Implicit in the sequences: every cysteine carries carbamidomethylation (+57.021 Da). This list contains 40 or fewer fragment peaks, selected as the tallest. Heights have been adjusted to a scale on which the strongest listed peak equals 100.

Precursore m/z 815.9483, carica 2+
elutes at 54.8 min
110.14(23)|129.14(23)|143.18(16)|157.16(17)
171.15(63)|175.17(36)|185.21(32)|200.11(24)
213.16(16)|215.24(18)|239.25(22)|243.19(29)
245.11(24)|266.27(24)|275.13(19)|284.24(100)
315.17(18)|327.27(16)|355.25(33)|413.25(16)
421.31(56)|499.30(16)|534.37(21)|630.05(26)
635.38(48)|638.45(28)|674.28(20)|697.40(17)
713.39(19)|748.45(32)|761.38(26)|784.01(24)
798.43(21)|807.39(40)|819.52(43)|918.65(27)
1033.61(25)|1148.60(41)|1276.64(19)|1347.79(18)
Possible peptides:
1) VAIAQDDVALTLHHK (prob. 0.65)
2) VAIAQDDVAITLHHK (prob. 0.30)
Identified fragments, taking the likeliest candidate:
110.14(23) Imm-H|129.14(23) y1-H2O|143.18(16) a2|157.16(17) ?
171.15(63) b2|175.17(36) ?|185.21(32) ?|200.11(24) ?
213.16(16) ?|215.24(18) ?|239.25(22) ?|243.19(29) ?
245.11(24) ?|266.27(24) b3-H2O|275.13(19) ?|284.24(100) y2 or b3
315.17(18) ?|327.27(16) a4|355.25(33) b4|413.25(16) ?
421.31(56) y3|499.30(16) ?|534.37(21) y4|630.05(26) y11-H2O 2+
635.38(48) y5|638.45(28) ?|674.28(20) y12 2+ or b13 2+|697.40(17) ?
713.39(19) b7|748.45(32) y6|761.38(26) ?|784.01(24) ?
798.43(21) ?|807.39(40) prec-H2O 2+|819.52(43) y7|918.65(27) y8
1033.61(25) y9|1148.60(41) y10|1276.64(19) y11|1347.79(18) b13 or y12

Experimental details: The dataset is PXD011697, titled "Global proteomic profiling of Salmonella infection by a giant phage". Conditions of this sample: organism: Salmonella enterica serovar Typhimurium; material: cells; medium: M9CA medium with glucose. The digestion used trypsin. Analysis was carried out on Orbitrap Fusion Lumos. Fragment masses are of low resolution, good to about 0.5 m/z.